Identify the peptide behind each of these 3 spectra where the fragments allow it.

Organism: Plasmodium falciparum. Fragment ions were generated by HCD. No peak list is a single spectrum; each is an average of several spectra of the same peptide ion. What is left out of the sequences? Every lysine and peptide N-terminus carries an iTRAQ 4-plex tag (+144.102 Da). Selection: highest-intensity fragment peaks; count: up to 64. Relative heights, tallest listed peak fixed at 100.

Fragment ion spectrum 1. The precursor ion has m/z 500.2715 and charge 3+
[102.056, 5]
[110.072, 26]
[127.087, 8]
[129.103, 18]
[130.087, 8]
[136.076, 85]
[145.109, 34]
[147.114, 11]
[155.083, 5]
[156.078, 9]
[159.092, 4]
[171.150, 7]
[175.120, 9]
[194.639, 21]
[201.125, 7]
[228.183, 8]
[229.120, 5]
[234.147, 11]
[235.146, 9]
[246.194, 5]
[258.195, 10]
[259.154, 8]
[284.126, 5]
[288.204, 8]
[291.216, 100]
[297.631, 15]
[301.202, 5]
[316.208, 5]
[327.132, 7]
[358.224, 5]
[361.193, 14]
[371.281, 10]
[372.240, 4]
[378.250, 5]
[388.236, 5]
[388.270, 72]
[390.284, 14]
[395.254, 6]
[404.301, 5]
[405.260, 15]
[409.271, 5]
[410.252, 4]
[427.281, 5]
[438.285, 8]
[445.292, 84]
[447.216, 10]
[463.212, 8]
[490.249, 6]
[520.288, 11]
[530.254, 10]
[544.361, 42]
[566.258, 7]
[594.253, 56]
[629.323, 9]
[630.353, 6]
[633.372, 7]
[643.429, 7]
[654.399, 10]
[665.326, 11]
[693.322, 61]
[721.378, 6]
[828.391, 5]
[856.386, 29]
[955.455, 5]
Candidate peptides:
#1 NM[Oxidation]GMVYVVGPK, 65%
#2 NMGM[Oxidation]VYVVGPK, 35%
The fragments leave the site open.
Taxon: Plasmodium falciparum
Explained peaks for the first candidate: 127.087 is internal GP-CO, 136.076 is immonium Y, 145.109 is cleaved tag, 155.083 is internal GP, 194.639 is y2++, 259.154 is b1+, 291.216 is y1+, 388.270 is y2+, 427.281 is y3-H2O+, 445.292 is y3+, 463.212 is b3+, 530.254 is b4-CH4SO+, 544.361 is y4+, 566.258 is a4+, 594.253 is b4+, 629.323 is b5-CH4SO+, 643.429 is y5+, 665.326 is a5+, 693.322 is b5+, 828.391 is a6+, 856.386 is b6+, 955.455 is b7+

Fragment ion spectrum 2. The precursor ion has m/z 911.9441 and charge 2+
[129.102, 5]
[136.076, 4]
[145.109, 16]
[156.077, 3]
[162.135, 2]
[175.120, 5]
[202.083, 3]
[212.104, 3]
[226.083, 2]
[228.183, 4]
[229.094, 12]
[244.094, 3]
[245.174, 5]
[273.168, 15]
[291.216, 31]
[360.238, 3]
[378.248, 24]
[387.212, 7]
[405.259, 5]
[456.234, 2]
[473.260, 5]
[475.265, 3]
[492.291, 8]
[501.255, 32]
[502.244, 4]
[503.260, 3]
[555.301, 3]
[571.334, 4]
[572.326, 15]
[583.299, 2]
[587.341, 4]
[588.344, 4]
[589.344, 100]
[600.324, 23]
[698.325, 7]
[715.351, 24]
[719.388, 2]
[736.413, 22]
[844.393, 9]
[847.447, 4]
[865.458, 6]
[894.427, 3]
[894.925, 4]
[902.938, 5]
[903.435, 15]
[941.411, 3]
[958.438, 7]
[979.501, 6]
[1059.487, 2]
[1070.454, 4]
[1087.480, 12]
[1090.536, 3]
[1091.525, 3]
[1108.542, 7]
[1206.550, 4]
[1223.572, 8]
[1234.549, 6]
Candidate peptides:
#1 QNNVDENEFPNSK, 99%
Elemental formula: C71[13C]6H119N21[15N]2O28
Monoisotopic mass: 1821.8737 Da
Backbone bonds with an ion: 12 of 12
Taxon: Plasmodium falciparum
Explained peaks: 145.109 is cleaved tag, 202.083 is internal NS, 212.104 is internal PN, 226.083 is internal EN-H2O, 229.094 is internal NN, 244.094 is internal EN, 245.174 is a1+, 273.168 is b1+, 291.216 is y1+, 360.238 is y2-H2O+, 378.248 is y2+, 387.212 is b2+, 473.260 is a3+, 475.265 is y3-NH3+, 492.291 is y3+, 501.255 is b3+, 571.334 is y4-H2O+, 572.326 is a4+, 583.299 is b4-NH3+, 589.344 is y4+, 600.324 is b4+, 698.325 is b5-NH3+, 715.351 is b5+, 719.388 is y5-NH3+, 736.413 is y5+, 844.393 is b6+, 847.447 is y6-H2O+, 865.458 is y6+, 902.938 is prec-H2O++, 903.435 is prec-NH3++, 941.411 is b7-NH3+, 958.438 is b7+, 979.501 is y7+, 1059.487 is a8+, 1070.454 is b8-NH3+, 1087.480 is b8+, 1090.536 is y8-H2O+, 1091.525 is y8-NH3+, 1108.542 is y8+, 1206.550 is y9-NH3+, 1223.572 is y9+, 1234.549 is b9+

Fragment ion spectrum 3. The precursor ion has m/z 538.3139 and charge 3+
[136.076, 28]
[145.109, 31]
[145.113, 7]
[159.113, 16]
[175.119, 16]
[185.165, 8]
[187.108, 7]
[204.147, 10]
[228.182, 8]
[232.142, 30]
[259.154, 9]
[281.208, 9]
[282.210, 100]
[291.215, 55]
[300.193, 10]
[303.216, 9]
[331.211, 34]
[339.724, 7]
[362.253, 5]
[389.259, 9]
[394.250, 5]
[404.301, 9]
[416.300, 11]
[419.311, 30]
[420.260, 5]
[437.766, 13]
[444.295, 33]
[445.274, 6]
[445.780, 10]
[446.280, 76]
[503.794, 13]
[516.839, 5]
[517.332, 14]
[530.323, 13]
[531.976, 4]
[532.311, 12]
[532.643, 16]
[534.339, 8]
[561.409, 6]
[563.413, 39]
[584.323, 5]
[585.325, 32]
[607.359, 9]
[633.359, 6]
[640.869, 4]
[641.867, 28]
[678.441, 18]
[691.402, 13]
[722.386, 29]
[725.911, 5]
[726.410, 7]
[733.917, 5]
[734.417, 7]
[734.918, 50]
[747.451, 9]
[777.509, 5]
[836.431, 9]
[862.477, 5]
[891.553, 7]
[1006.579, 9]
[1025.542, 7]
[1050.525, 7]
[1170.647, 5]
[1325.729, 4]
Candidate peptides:
#1 SVLYDNVDKK, 99%
Elemental formula: C64[13C]9H121N16[15N]3O21
Monoisotopic mass: 1611.9197 Da
Backbone bonds with an ion: 9 of 9
Taxon: Plasmodium falciparum
Explained peaks: 136.076 is immonium Y, 145.109 is cleaved tag, 204.147 is a1+, 232.142 is b1+, 282.210 is y2++, 291.215 is y1+, 303.216 is a2+, 331.211 is b2+, 339.724 is y3++, 389.259 is y4++, 416.300 is a3+, 437.766 is y5-NH3++, 444.295 is b3+, 446.280 is y5++, 503.794 is y6++, 532.311 is prec-H2O+++, 532.643 is prec-NH3+++, 563.413 is y2+, 585.325 is y7++, 607.359 is b4+, 633.359 is y8-NH3++, 641.867 is y8++, 678.441 is y3+, 691.402 is y9++, 722.386 is b5+, 777.509 is y4+, 836.431 is b6+, 891.553 is y5+, 1006.579 is y6+, 1050.525 is b8+